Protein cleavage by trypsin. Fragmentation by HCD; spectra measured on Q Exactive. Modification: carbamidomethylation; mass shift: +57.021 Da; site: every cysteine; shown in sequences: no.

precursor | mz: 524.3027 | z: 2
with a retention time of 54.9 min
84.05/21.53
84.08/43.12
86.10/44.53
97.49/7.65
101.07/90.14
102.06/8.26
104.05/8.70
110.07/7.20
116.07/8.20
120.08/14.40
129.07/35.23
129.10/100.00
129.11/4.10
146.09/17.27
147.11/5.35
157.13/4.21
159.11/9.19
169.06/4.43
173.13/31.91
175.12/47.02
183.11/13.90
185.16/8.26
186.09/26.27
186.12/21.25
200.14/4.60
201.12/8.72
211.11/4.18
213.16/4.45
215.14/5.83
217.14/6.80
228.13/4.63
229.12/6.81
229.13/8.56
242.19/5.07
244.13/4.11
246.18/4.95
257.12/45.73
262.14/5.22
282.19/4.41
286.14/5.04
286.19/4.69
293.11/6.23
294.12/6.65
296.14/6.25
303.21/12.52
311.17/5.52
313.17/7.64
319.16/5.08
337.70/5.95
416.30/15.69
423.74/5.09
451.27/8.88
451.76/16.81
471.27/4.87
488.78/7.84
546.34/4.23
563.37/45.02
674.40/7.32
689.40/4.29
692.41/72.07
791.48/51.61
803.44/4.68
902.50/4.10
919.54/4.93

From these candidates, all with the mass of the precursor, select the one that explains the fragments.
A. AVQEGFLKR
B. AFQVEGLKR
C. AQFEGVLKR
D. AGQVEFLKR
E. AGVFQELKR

D.

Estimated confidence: very strong, 99%
What each peak is: 84.05 immonium E-18; 84.08 immonium K-17; 86.10 immonium L/I; 101.07 a2; 102.06 immonium E; 120.08 immonium F; 129.07 b2; 175.12 y1; 186.09 int. GQ; 200.14 int. QV-28; 201.12 int. VE-28; 211.11 int. VE-18; 228.13 int. QV; 229.12 int. VE; 229.13 a3; 242.19 int. LK; 257.12 b3; 282.19 y4^2+; 286.19 y2-17; 303.21 y2; 337.70 y5-18^2+; 416.30 y3; 451.27 y7-18^2+; 451.76 y7-17^2+; 488.78 y8^2+; 546.34 y4-17; 563.37 y4; 674.40 y5-18; 692.41 y5; 791.48 y6; 902.50 y7-17; 919.54 y7